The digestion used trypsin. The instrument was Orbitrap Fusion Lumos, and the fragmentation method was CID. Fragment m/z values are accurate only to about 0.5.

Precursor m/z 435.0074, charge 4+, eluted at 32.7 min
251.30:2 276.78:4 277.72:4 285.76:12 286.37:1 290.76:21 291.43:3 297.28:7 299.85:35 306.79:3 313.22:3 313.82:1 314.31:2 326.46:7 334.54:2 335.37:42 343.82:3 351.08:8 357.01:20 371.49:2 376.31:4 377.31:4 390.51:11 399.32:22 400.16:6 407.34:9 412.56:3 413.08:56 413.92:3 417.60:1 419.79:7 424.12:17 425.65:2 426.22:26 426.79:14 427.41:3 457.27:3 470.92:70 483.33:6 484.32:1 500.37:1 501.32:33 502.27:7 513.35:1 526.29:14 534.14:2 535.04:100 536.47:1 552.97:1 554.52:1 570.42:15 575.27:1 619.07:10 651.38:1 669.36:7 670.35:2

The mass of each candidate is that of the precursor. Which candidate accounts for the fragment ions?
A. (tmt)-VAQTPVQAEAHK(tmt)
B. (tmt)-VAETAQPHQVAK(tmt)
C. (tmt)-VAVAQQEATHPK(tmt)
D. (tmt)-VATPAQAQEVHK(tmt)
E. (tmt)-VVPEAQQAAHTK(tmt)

Option: D; peptide: (tmt)-VATPAQAQEVHK(tmt). Ion matches (b and y): 6 for A, 4 for B, 5 for C, 15 for D and 1 for E.

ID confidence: secure, 99%
Fragment assignments: {"376.31": "y1", "470.92": "y6++", "535.04": "y7++", "357.01": "y7+++", "619.07": "y9++", "413.08": "y9+++", "501.32": "b3", "299.85": "b4++", "335.37": "b5++", "399.32": "b6++", "483.33": "b3-H2O", "390.51": "b6-H2O++", "570.42": "y8++ or a4", "484.32": "b3-H2O isotope", "502.27": "b3 isotope"}